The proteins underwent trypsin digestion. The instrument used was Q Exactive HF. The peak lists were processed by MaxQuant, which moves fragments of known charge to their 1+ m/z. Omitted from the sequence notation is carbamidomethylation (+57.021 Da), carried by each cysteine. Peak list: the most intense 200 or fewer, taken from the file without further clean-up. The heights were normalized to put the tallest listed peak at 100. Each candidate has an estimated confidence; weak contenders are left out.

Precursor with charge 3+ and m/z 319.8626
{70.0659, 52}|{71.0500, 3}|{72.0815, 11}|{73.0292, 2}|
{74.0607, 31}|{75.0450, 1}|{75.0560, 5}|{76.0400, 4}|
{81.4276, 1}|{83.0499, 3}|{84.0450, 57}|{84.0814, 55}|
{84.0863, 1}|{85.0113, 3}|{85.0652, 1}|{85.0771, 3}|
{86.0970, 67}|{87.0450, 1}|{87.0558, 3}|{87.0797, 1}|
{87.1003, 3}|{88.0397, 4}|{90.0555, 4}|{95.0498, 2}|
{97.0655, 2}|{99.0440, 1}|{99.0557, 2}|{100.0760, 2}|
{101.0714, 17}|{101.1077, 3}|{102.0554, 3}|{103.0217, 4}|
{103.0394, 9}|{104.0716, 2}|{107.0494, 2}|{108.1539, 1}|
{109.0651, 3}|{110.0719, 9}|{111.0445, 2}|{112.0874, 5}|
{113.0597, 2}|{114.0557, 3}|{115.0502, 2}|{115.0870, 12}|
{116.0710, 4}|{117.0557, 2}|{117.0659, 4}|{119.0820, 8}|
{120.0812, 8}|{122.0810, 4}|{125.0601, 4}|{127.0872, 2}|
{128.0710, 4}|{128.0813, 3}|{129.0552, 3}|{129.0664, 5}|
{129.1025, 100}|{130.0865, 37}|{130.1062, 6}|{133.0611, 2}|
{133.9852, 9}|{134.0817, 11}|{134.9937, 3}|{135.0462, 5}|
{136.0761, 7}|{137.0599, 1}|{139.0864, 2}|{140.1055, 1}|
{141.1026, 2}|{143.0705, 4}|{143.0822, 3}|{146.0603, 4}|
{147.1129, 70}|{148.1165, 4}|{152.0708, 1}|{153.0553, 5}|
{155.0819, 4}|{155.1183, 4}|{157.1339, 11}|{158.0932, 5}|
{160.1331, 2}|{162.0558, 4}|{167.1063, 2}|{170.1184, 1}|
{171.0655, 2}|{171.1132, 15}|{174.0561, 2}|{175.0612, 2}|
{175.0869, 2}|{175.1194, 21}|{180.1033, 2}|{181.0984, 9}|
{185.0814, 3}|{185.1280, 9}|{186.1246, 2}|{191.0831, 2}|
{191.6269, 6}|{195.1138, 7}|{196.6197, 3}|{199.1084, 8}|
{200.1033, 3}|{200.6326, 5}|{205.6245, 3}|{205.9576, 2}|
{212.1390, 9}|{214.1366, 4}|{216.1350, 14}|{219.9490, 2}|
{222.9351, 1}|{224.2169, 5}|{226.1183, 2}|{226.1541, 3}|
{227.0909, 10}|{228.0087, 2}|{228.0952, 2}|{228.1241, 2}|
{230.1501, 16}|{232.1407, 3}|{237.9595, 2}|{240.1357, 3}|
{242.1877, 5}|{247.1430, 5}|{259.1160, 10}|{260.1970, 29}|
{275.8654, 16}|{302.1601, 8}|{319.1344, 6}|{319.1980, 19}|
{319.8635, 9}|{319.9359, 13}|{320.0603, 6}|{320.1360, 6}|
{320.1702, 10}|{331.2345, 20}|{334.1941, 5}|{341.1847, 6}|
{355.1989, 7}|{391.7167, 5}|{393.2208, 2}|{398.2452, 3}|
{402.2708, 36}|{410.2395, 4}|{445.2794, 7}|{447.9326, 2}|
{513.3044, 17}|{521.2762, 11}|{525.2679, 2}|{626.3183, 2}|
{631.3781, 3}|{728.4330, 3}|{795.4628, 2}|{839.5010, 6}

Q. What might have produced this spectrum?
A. TKPTQAAIK, firm

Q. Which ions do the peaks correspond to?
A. 147.1129 (y1), 74.0607 (y1++), 260.1970 (y2), 331.2345 (y3), 402.2708 (y4), 631.3781 (y6), 728.4330 (y7), 230.1501 (b2), 129.1025 (y1-H2O), 130.0865 (y1-NH3), 242.1877 (y2-H2O), 513.3044 (y5-NH3), 839.5010 (y8-NH3), 212.1390 (b2-H2O), 410.2395 (b4-H2O), 205.6245 (b4-H2O++), 341.1847 (b7-NH3++), 319.8635 (parent+++), 70.0659 (P immonium), 84.0450 (Q-NH3 immonium), 84.0814 (K-NH3 immonium), 86.0970 (L/I immonium), 101.0714 (Q immonium), 101.1077 (K immonium), 130.1062 (y1-H2O M+1), 148.1165 (y1 M+1)

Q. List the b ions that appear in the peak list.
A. b2.

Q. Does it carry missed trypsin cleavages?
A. No missed cleavages.

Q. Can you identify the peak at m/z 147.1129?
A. The ion y1 gives the peak at m/z 147.1129; it corresponds to the last residue (K), charge 1+.

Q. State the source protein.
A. CTP synthase 1 (URA7, P28274, Saccharomyces cerevisiae), residues 192 to 200; the same sequence is also encoded elsewhere (other genes: 1).